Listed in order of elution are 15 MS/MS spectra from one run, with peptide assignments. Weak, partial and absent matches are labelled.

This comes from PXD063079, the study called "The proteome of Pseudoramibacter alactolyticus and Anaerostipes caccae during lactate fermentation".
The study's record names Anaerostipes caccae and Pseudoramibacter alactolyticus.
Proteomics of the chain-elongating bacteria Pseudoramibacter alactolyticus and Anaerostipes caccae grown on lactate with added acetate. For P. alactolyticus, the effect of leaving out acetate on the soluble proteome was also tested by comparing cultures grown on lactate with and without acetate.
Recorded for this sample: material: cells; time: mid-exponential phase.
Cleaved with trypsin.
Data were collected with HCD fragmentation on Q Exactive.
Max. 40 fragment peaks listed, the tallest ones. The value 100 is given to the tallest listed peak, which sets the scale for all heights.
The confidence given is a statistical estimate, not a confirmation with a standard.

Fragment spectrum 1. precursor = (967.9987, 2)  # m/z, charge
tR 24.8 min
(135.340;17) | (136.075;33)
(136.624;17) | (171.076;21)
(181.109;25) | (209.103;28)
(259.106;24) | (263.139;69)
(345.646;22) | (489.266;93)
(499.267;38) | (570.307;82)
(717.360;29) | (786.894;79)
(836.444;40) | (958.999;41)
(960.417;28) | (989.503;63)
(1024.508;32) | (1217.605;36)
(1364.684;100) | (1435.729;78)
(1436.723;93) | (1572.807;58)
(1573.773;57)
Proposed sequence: VYVHAFLDGRDTAPTSGK at M+1
Probability correct: 90%
Molecular formula: C86H132N24O27
From protein: 2,3-bisphosphoglycerate-independent phosphoglycerate mutase (gpmI, B0MGC9)
Peak labels:
1364.684	y13
489.266	y5
1436.723	y14 isotope
570.307	b5
786.894	y15^2+
1435.729	y14
263.139	b2
989.503	y10
1572.807	y15
499.267	b4
1217.605	y12
136.075	imm(Y)
717.360	b6
209.103	internal-HA
181.109	internal-HA-CO

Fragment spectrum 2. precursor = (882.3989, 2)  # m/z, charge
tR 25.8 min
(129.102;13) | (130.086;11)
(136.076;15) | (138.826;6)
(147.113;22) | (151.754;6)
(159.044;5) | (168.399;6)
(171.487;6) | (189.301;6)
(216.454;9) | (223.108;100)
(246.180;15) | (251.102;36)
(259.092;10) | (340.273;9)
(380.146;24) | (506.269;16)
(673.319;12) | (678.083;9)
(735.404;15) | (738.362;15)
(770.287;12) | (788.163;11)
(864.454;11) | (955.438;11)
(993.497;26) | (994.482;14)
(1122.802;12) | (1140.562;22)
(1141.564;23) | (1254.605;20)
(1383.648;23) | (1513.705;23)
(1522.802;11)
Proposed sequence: SYEENFEETKEMVK at M+1
Probability correct: 99%
Molecular formula: C76H115N17O29S
From protein: Ketose-bisphosphate aldolase (ANACAC_02672, B0MGG1)
Peak labels:
223.108	a2
251.102	b2
993.497	y8
380.146	b3
1141.564	y9 isotope
1383.648	y11
147.113	y1
1140.562	y9
1254.605	y10
506.269	y4
246.180	y2
735.404	y6
136.076	imm(Y)
129.102	y1-H2O
770.287	b6
130.086	y1-NH3
864.454	y7
259.092	internal-EE

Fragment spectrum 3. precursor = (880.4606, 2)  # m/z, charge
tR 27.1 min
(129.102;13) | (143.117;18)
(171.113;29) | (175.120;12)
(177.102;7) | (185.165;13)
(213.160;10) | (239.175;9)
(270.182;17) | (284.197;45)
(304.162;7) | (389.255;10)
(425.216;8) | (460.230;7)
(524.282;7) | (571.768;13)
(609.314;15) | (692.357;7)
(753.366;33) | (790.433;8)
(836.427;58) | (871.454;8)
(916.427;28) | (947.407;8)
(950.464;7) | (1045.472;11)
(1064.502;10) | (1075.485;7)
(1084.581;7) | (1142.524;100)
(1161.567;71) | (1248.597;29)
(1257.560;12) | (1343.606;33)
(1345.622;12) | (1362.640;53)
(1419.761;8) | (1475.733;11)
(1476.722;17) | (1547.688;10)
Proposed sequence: AVLINSPNNPSGAVYSR at M+1
Probability correct: 99%
Molecular formula: C76H123N23O25
From protein: Aminotransferase (ANACAC_00060, B0M933)
Peak labels:
1161.567	y11
836.427	y8
1362.640	y13
284.197	b3
1248.597	y12
171.113	b2
143.117	a2
185.165	internal-VL-CO
175.120	y1
1345.622	y13-NH3
1475.733	y14
213.160	internal-VL
1064.502	y10
425.216	y3
871.454	p-NH3^2+
950.464	y9
524.282	y4

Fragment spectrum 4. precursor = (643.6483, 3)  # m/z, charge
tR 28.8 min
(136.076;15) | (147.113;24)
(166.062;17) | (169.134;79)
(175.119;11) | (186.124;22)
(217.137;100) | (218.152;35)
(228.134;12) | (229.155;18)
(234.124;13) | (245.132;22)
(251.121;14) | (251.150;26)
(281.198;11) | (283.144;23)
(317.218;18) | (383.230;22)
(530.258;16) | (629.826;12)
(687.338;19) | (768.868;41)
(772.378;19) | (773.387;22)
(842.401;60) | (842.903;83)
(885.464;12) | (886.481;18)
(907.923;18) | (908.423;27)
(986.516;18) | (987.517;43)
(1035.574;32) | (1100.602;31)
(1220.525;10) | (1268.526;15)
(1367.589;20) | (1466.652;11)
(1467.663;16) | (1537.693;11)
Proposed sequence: IMFYDNDAERQEVVAK at M+1
Probability correct: 99%
Molecular formula: C84H130N22O28S
From protein: Maltose-6'-phosphate glucosidase MalH (malH, B0MHY0)
Peak labels:
217.137	a2
842.903	y14^2+ isotope
842.401	y14^2+
768.868	y13^2+
218.152	y2
908.423	y15^2+ isotope
147.113	y1
245.132	b2
687.338	y12^2+
317.218	y3
907.923	y15^2+
136.076	imm(Y)
629.826	y11^2+

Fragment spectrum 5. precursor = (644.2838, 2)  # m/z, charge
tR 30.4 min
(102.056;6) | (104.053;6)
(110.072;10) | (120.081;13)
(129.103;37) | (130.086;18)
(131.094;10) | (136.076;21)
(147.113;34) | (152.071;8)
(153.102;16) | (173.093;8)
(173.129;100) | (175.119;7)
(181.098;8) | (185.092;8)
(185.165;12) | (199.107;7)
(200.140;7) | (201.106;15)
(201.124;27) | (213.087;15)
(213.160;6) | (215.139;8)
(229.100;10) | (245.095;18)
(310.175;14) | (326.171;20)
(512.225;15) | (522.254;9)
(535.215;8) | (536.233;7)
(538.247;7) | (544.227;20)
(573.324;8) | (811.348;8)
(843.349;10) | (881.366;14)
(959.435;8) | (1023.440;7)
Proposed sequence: SLPM[Oxidation]TGM[Dioxidation]PDYK
Probability correct: 80%
Peak labels:
173.129	a2
129.103	y1-H2O
147.113	y1
201.124	b2
136.076	imm(Y)
544.227	y9^2+
130.086	y1-NH3
245.095	internal-PM[Oxidation]
512.225	y9-CH4SO^2+
213.087	internal-PD
310.175	y2
843.349	y7
522.254	y4
535.215	y9-H2O^2+
185.092	internal-PD-CO
1023.440	y9-CH4SO
104.053	imm(M)

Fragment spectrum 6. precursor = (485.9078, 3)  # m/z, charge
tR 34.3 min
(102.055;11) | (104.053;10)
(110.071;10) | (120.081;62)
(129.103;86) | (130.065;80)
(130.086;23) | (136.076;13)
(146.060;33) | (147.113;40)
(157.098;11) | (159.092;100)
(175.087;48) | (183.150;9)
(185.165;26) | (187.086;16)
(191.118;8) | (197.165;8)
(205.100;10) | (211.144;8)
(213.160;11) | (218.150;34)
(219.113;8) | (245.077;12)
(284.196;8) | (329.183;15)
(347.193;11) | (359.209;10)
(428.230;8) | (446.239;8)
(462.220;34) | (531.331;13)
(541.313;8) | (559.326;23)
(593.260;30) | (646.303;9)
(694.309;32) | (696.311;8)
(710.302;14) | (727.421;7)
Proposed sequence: KVMSLW[Oxidation]TMDEAK at M+1
Probability correct: 90%
Runners-up: KVMSLWTM[Oxidation]DEAK at M+1 [10%]
Molecular formula: C63H103N15O20S2
From protein: Phosphoenolpyruvate-protein phosphotransferase (ptsP, B0MJA7)
Peak labels (first sequence):
159.092	imm(W)
129.103	y1-H2O
147.113	y1
218.150	y2
462.220	y4
694.309	y6
593.260	y5
130.086	y1-NH3
559.326	b5
329.183	y3-H2O
531.331	a5
245.077	internal-DE
102.055	imm(E)
347.193	y3
104.053	imm(M)
359.209	b3
211.144	b2-NH3
446.239	b4
428.230	b4-H2O
541.313	b5-H2O

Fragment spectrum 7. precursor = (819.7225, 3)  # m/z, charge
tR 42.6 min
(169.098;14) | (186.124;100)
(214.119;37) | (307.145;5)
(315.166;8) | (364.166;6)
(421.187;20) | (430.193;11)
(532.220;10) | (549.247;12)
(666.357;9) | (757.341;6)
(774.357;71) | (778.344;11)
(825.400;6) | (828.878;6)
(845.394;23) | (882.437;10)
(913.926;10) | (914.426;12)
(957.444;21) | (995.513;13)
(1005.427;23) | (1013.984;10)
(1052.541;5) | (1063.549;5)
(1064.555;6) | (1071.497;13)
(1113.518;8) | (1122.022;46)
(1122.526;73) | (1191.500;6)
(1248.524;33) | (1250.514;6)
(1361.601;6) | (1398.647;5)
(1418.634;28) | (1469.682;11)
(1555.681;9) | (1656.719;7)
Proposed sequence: NVTDISGLTHGIGWC[Carbamidomethyl]APQQGGC[Carbamidomethyl]K at M+1
Probability correct: 99%
Molecular formula: C103H162N32O34S2
From protein: NIF system FeS cluster assembly NifU N-terminal domain-containing protein (ANACAC_01372, B0MCT0)
Peak labels:
186.124	a2
1122.526	y21^2+ isotope
774.357	y7
1122.022	y21^2+
214.119	b2
1248.524	y11
1418.634	y13
845.394	y8
1005.427	y9
957.444	y18^2+
421.187	y4
169.098	internal-AP
1071.497	y20^2+
549.247	y5
914.426	y17^2+ isotope
430.193	b4
778.344	y14^2+
532.220	y5-NH3
1013.984	y19^2+
913.926	y17^2+
1555.681	y14
315.166	b3
1113.518	y21-NH3^2+
1656.719	y15
1361.601	y12
1191.500	y10
828.878	y15^2+
364.166	y3
307.145	y2

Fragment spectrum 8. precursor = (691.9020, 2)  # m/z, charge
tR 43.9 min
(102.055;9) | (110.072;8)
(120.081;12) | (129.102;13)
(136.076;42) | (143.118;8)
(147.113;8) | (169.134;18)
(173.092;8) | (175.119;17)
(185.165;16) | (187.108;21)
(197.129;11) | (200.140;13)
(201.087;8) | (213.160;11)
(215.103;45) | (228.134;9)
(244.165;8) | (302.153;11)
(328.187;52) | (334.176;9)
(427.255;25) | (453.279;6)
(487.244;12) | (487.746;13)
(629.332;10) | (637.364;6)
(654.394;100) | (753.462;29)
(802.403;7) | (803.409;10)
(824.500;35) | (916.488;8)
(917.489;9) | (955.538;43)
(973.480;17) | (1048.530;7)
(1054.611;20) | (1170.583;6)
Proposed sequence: DVIVMAVPSPVVR at M+1
Probability correct: 99%
Molecular formula: C62H108N16O17S
From protein: Glycerol-3-phosphate dehydrogenase [NAD(P)+] (gpsA, B0MEA8)
Peak labels:
654.394	y6
328.187	b3
215.103	b2
955.538	y9
824.500	y8
753.462	y7
427.255	b4
187.108	a2
1054.611	y10
169.134	internal-VP-CO
175.119	y1
185.165	internal-VI-CO
197.129	internal-VP
213.160	internal-VI
302.153	internal-VMA
629.332	b6
637.364	y6-NH3
453.279	y4-NH3

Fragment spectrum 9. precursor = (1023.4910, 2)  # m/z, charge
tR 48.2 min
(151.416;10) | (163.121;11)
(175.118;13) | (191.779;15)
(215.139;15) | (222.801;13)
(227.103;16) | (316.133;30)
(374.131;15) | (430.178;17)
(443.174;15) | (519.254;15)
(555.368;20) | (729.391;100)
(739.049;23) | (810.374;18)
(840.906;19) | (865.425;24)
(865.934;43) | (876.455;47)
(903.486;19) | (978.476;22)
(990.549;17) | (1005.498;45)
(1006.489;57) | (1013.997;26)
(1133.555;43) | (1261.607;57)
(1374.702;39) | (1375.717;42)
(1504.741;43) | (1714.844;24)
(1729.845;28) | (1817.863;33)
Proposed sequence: MPSPEELQQEFPLSGEAR at M+1
Probability correct: 99%
Molecular formula: C88H137N23O31S
From protein: Phospho-2-dehydro-3-deoxyheptonate aldolase (ANACAC_00937, B0MBZ4)
Peak labels:
729.391	y7
1261.607	y11
876.455	y8
1005.498	y9
865.934	y15^2+ isotope
1133.555	y10
1375.717	y12 isotope
1374.702	y12
316.133	b3
1729.845	y15
1013.997	p-H2O^2+
865.425	y15^2+
227.103	internal-PE
519.254	y5
443.174	internal-SPEE
175.118	y1

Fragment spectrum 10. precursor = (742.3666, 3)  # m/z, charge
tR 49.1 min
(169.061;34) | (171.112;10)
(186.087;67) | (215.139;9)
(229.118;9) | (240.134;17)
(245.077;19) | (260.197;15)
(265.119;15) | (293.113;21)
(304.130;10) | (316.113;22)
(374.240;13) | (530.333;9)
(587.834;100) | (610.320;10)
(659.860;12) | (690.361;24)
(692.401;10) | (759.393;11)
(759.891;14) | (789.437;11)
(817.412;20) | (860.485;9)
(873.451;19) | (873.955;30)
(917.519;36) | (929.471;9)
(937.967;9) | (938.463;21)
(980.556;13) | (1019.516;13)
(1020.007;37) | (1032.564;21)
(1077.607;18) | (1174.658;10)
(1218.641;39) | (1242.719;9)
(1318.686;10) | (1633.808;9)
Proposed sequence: GQYELDEAVWDKVC[Carbamidomethyl]GVNLK at M+2
Probability correct: 99%
Molecular formula: C98H151N25O32S
From protein: Oxidoreductase, short chain dehydrogenase/reductase family protein (ANACAC_00272, B0M9Q0)
Peak labels:
186.087	b2
1218.641	y10
917.519	y8
169.061	b2-NH3
873.955	y15^2+ isotope
690.361	y6
316.113	internal-DEA
293.113	internal-YE
1032.564	y9
938.463	y16^2+ isotope
245.077	internal-DE
873.451	y15^2+
260.197	y2
265.119	internal-YE-CO
759.891	y13^2+ isotope
374.240	y3
1019.516	y17^2+
789.437	y7
759.393	y13^2+
171.112	internal-AV
929.471	y16-NH3^2+
937.967	y16^2+
229.118	internal-LD
530.333	y5

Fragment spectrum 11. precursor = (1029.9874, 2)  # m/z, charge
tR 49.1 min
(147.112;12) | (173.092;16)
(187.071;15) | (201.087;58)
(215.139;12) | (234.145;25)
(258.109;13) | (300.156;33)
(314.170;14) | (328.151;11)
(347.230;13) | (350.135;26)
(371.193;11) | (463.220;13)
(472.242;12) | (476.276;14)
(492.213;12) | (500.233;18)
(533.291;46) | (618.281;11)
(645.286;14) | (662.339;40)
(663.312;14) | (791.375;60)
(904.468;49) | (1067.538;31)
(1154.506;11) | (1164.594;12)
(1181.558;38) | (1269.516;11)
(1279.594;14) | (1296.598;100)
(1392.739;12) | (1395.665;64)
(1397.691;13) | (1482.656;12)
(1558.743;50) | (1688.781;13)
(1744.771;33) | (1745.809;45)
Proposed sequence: AEIGEYVDNYIEEGELSK at M+1
Probability correct: 99%
Molecular formula: C90H136N20O35
From protein: ABC transporter, solute-binding protein (ANACAC_00440, B0MA66)
Peak labels:
1296.598	y11
1395.665	y12
791.375	y7
201.087	b2
1558.743	y13
904.468	y8
533.291	y5
662.339	y6
1181.558	y10
300.156	internal-EIG
1744.771	y15
1067.538	y9
350.135	internal-GEY
234.145	y2
500.233	b5
173.092	a2
187.071	internal-GE
1279.594	y11-NH3
314.170	b3
476.276	y4
645.286	b6-H2O
347.230	y3
463.220	internal-IGEY
472.242	a5
492.213	internal-YVDN
147.112	y1
371.193	b4
1154.506	b10

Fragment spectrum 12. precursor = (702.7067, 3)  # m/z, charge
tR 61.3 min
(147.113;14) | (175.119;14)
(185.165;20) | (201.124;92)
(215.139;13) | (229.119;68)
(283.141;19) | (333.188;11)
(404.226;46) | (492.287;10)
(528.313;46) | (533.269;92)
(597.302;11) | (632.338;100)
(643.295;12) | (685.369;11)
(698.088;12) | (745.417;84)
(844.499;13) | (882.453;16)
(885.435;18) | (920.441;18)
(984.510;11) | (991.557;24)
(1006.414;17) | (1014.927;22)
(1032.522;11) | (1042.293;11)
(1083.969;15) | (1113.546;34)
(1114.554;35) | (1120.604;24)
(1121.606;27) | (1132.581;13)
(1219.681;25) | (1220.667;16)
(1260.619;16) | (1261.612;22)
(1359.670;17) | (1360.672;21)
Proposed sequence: DLLGDENKVEFVLVEAASR at M+2
Probability correct: 99%
Molecular formula: C92H150N24O32
From protein: ABC transporter, substrate-binding protein, family 3 (ANACAC_02902, B0MHE0)
Peak labels:
632.338	y6
201.124	a2
533.269	y5
745.417	y7
229.119	b2
404.226	y4
1114.554	b10 isotope
1113.546	b10
1121.606	y10 isotope
1219.681	y11
991.557	y9
1120.604	y10
1261.612	b11 isotope
1360.672	b12 isotope
885.435	b8
1359.670	b12
1260.619	b11
175.119	y1
844.499	y8
643.295	b6
984.510	b9
333.188	y3

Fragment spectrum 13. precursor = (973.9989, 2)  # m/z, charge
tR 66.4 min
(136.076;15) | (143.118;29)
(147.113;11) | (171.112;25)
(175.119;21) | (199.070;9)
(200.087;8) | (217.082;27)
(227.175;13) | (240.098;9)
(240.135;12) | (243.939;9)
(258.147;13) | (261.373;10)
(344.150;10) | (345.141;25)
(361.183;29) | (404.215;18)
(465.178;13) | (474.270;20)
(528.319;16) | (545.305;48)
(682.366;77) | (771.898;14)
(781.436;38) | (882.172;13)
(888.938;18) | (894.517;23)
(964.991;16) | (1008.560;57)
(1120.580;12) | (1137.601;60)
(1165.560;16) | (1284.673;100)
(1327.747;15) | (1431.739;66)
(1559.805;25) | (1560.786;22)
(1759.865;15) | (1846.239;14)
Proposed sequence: AVSEQFFENLVHALGER at M+1
Probability correct: 98%
Molecular formula: C87H132N24O27
From protein: Metallo-beta-lactamase domain protein (ANACAC_01512, B0MD69)
Peak labels:
1284.673	y11
682.366	y6
1431.739	y12
1137.601	y10
1008.560	y9
545.305	y5
781.436	y7
361.183	y3
143.118	a2
217.082	internal-SE
171.112	b2
1559.805	y13
345.141	internal-SEQ
894.517	y8
175.119	y1
474.270	y4
1165.560	b10
964.991	p-NH3^2+
771.898	y13-NH3^2+
258.147	b3
240.135	b3-H2O
1120.580	y10-NH3
199.070	internal-SE-H2O

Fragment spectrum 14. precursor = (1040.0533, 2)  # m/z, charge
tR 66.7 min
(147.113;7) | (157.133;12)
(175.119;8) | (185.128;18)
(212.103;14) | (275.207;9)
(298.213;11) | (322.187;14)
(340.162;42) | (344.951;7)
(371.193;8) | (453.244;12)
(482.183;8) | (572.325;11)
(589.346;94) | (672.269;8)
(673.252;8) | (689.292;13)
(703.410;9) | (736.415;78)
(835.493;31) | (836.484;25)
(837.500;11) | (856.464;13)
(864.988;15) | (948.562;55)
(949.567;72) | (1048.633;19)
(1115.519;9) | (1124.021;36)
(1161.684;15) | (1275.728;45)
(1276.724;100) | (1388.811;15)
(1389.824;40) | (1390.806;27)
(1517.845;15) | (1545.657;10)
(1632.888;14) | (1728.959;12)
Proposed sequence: SDFPNQINNVLVFPGIFR at M+2
Probability correct: 75%
Runners-up: SDFPNQ[Deamidated]INNVLVFPGIFR at M+1 [20%]
From protein: Malic enzyme, NAD binding domain protein (ANACAC_02022, B0MEM7)
Peak labels (first sequence):
1276.724	y11 isotope
589.346	y5
736.415	y6
949.567	y8 isotope
948.562	y8
1275.728	y11
340.162	internal-PNQ
1389.824	y12 isotope
835.493	y7
1161.684	y10
1388.811	y12
322.187	y2
689.292	b6
453.244	internal-PNQI
572.325	y5-NH3
672.269	b6-NH3
175.119	y1

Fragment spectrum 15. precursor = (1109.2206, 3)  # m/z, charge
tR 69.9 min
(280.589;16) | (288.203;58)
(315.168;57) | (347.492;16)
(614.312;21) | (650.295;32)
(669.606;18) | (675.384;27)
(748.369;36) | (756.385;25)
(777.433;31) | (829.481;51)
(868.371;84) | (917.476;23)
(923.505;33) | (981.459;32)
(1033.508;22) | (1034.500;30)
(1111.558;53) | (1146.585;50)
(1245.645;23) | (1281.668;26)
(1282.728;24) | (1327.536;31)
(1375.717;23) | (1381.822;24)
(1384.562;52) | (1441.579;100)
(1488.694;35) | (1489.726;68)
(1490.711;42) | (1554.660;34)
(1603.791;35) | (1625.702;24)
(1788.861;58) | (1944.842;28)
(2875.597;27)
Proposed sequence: KLETFPIPTIAAVN[Deamidated]GFALGGGC[Carbamidomethyl]EISMSC[Carbamidomethyl]DIR
Probability correct: 80%
Runners-up: KLETFPIPTIAAVNGFALGGGC[Carbamidomethyl]EISMSC[Carbamidomethyl]DIR at M+1 [10%]
From protein: short-chain-enoyl-CoA hydratase (crt, B0M9N3)
Peak labels (first sequence):
1441.579	y13
868.371	y7
288.203	y2
1384.562	y12
829.481	b7
1554.660	y14
981.459	y8
650.295	y5
1327.536	y11
777.433	b15^2+
1944.842	y18
1625.702	y15
1381.822	b13
1282.728	b12